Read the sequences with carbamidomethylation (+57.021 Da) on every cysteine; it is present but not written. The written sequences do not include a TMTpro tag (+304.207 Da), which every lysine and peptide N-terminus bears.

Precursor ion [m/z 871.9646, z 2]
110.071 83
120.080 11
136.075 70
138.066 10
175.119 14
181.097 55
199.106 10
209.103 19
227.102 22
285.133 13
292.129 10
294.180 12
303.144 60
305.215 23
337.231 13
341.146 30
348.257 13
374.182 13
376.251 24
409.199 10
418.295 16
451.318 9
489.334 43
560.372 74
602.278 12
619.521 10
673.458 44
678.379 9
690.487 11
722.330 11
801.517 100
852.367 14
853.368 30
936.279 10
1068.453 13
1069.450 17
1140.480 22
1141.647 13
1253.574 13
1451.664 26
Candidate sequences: {"AIALQPENPMAHF": "confident, 99%"}
Elemental formula: C73[13C]7H124N18[15N]2O21S | Monoisotopic mass: 1741.9146 Da | Mass error: +0.0 ppm | Protein: Regulator of microtubule dynamics protein 3 (RMDN3, Q96TC7) | Location: 355-367 | Neutral mass: 1741.915 Da | Peptide ends: one end was not made by the enzyme | Stretches of unproven order: P6-N8, P9-M10, H12-F13
Explained peaks: 801.52: b5, 110.07: immonium H, 560.37: b3, 303.14: y2, 673.46: b4, 489.33: b2, 341.15: int(PEN), 376.25: b1, 305.22: intact tag, 227.10: int(PE), 209.10: int(AH), 285.13: y2-H2O, 374.18: y3, 1141.65: b8, 348.26: a1, 602.28: y5, 120.08: immonium F, 199.11: int(PE-CO)

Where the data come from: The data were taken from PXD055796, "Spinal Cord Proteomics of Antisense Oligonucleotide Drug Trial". The analysed material came from Homo sapiens. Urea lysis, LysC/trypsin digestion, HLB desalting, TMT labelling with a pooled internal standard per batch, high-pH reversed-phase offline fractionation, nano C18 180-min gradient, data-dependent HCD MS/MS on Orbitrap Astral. The peptides result from digestion with trypsin. Mass spectrometer Orbitrap Astral, fragmentation HCD.